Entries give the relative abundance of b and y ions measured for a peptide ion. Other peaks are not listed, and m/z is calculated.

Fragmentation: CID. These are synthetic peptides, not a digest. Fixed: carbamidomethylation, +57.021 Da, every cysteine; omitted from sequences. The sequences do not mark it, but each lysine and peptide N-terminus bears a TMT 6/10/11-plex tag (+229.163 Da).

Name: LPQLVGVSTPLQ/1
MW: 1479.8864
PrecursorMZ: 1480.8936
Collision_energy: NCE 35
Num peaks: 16
545.293 10 y5
568.366 190 b3
644.361 20 y6
681.450 549 b4
701.383 70 y7
780.518 909 b5
800.451 40 y8
837.540 659 b6
913.535 30 y9
936.608 999 b7
1023.640 599 b8
1041.594 20 y10
1124.688 859 b9
1138.647 539 y11
1221.740 30 b10
1334.824 699 b11

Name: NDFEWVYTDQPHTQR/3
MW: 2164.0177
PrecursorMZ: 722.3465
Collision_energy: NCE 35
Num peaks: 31
271.146 50 y4++
303.178 60 y2
319.672 130 y5++
344.213 80 b1
383.701 50 y6++
404.225 180 y3
441.215 80 y7++
459.240 110 b2
491.739 110 y8++
541.284 180 y4
573.270 280 y9++
606.308 130 b3
622.805 80 y10++
638.337 999 y5
735.351 589 b4
766.395 200 y6
780.365 110 y12++
853.900 40 y13++
881.422 539 y7
911.413 40 y14++
921.430 719 b5
931.931 170 b13++
982.470 410 y8
995.960 120 b14++
1020.499 819 b6
1145.533 380 y9
1183.562 170 b7
1244.602 30 y10
1284.610 20 b8
1399.637 170 b9
1527.695 60 b10

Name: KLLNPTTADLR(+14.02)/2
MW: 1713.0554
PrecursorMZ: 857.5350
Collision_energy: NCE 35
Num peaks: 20
302.219 470 y2
563.373 20 b6++
587.428 130 b1
589.330 10 y5
613.897 10 b7++
649.416 20 b8++
700.512 80 b2
706.929 380 b9++
763.471 100 b10++
787.431 110 y7
813.596 150 b3
901.474 70 y8
927.639 270 b4
1014.558 70 y9
1125.740 30 b6
1127.642 120 y10
1226.787 20 b7
1297.824 30 b8
1412.851 999 b9
1525.935 50 b10

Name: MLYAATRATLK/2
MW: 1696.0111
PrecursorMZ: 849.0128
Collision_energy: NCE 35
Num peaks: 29
361.211 430 b1
376.276 609 y1
409.276 10 y5++
459.800 30 y6++
474.295 490 b2
489.360 200 y2
495.319 20 y7++
518.794 110 b7++
530.837 20 y8++
554.313 30 b8++
590.407 170 y3
604.837 140 b9++
612.369 80 y9++
637.358 500 b3
661.445 509 y4
668.911 140 y10++
708.395 380 b4
779.432 270 b5
817.546 999 y5
880.480 80 b6
918.593 260 y6
989.630 280 y7
1036.581 240 b7
1060.668 470 y8
1107.618 40 b8
1208.666 180 b9
1223.731 629 y9
1321.750 400 b10
1336.815 460 y10

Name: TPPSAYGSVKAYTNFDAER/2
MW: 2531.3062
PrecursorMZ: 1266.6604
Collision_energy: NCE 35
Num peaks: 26
375.199 30 y3
683.393 10 b5
751.337 10 y6
843.936 10 y13++
846.456 10 b6
852.385 20 y7
925.468 10 y14++
960.986 20 y15++
990.509 10 b8
1004.502 20 y16++
1015.448 40 y8
1022.051 10 b15++
1053.029 40 y17++
1079.565 50 b16++
1086.485 50 y9
1089.578 10 b9
1101.555 999 y18++
1179.604 30 b18++
1443.743 40 y10
1446.836 30 b10
1517.873 20 b11
1542.811 10 y11
1629.843 10 y12
1680.936 10 b12
1686.865 40 y13
1849.928 20 y14

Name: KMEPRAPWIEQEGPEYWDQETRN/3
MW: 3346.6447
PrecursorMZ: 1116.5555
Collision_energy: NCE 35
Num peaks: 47
390.210 30 y3
424.259 10 b3++
474.712 10 y7++
550.836 60 b5++
586.355 40 b6++
587.428 140 b1
634.881 10 b7++
647.311 180 y5
669.291 10 y10++
697.802 10 y11++
718.469 120 b2
727.921 50 b8++
762.338 30 y6
784.463 80 b9++
826.353 20 y13++
847.511 699 b3
848.984 390 b10++
890.874 10 y14++
913.013 150 b11++
944.564 50 b4
947.416 20 y15++
948.417 40 y7
977.535 270 b12++
1006.045 130 b13++
1040.456 30 y16++
1054.572 30 b14++
1088.982 90 y17++
1100.665 30 b5
1119.093 30 b15++
1171.702 30 b6
1200.625 100 b16++
1240.523 10 y9
1251.078 500 y20++
1293.664 70 b17++
1315.599 20 y21++
1337.576 40 y10
1351.178 999 b18++
1381.119 20 y22++
1394.597 150 y11
1415.207 40 b19++
1479.729 150 b20++
1523.640 20 y12
1530.252 20 b21++
1567.918 20 b9
1651.698 20 y13
1696.961 10 b10
1780.741 10 y14

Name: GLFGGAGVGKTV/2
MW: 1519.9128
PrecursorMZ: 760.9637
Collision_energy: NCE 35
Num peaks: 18
287.192 180 b1
400.276 390 b2
547.344 400 b3
576.392 100 y3
604.366 220 b4
633.413 490 y4
651.900 999 b10++
661.387 220 b5
702.424 739 b11++
732.424 440 b6
789.446 609 b7
860.540 270 y7
888.514 340 b8
917.562 220 y8
945.536 80 b9
974.583 619 y9
1121.652 529 y10
1234.736 70 y11